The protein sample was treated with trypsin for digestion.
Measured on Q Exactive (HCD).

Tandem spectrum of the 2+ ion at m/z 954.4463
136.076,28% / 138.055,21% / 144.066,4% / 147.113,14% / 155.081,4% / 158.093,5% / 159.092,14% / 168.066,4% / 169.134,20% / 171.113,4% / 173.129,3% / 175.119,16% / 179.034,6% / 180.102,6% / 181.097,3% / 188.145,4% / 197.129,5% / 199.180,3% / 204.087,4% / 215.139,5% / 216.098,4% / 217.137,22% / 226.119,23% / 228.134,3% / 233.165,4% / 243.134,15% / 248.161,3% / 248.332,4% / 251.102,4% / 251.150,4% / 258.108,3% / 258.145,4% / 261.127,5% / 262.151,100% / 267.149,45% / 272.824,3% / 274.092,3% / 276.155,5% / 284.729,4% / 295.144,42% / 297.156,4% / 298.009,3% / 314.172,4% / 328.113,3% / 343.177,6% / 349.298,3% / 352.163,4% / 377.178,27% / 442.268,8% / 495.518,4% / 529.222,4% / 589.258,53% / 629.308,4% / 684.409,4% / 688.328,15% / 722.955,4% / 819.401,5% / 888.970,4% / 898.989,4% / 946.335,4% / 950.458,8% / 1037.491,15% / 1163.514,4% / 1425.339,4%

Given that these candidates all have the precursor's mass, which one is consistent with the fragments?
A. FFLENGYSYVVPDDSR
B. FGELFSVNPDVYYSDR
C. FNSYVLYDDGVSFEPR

Answer: A

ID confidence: 99%
Peak labels: imm Y = 136.076, y(1)-NH3 = 158.093, internal-VP-CO = 169.134, y(1) = 175.119, internal-VP = 197.129, internal-LE-CO = 215.139, internal-LE = 243.134, internal-YS = 251.102, y(2) = 262.151, a(2) = 267.149, b(2) = 295.144, internal-PDD = 328.113, y(3) = 377.178, y(5) = 589.258, y(6) = 688.328, y(8) = 950.458, y(9) = 1037.491